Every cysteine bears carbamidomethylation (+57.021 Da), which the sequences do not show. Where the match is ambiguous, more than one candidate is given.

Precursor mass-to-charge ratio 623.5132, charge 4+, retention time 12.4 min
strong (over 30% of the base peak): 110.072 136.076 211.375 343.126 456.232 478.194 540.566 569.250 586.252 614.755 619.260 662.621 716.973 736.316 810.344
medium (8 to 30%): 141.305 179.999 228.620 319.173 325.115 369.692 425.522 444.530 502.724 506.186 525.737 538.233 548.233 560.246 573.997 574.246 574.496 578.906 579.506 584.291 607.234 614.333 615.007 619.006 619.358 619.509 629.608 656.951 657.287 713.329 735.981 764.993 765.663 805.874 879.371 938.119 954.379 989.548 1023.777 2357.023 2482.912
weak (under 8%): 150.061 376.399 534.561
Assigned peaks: {"662.621": "y(19)+++", "540.566": "y(16)+++", "810.344": "y(16)++", "619.260": "parent-NH3++++", "586.252": "y(17)+++", "343.126": "b(4)", "716.973": "y(20)+++", "569.250": "y(10)++", "136.076": "Imm-Y", "110.072": "Imm-H", "478.194": "a(5)", "736.316": "y(21)+++ isotope", "456.232": "y(4)", "574.246": "y(22)++++ isotope", "764.993": "y(22)+++", "319.173": "y(3)", "619.509": "parent-NH3++++ isotope", "619.006": "parent-H2O++++", "735.981": "y(21)+++", "574.496": "y(22)++++ 2nd isotope", "657.287": "y(12)-H2O++", "573.997": "y(22)++++", "506.186": "b(5)", "444.530": "y(12)+++", "228.620": "y(4)++", "584.291": "y(5)", "425.522": "y(11)+++", "954.379": "b(19)++", "325.115": "b(4)-H2O", "525.737": "y(9)++", "713.329": "y(6)", "560.246": "y(10)-H2O++", "607.234": "b(6)"}
Peptide: [Gln->pyro-Glu]-QSSGYTQHGSGSGHSSSYEQHGSR 99%
Modified residues: cyclisation to pyroglutamate on the N-terminus
Elemental formula: C100H143N35O41
Intensity explained: 69%
Backbone bonds with an ion: 15 of 23
Source protein: Hornerin (HRNR, Q86YZ3)
Organism: Homo sapiens
Residues the ladder does not order: Q1-S2, G9-S12, S16-Y18, G22-R24

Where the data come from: Taxon: Homo sapiens. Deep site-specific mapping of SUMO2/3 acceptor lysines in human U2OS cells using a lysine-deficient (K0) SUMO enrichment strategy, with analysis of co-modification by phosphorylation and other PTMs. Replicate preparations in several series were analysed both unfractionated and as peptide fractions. Experimental condition: strain: U2OS; material: cells; method: Q Exactive HF; fraction: F2. Which fragmentation method? HCD.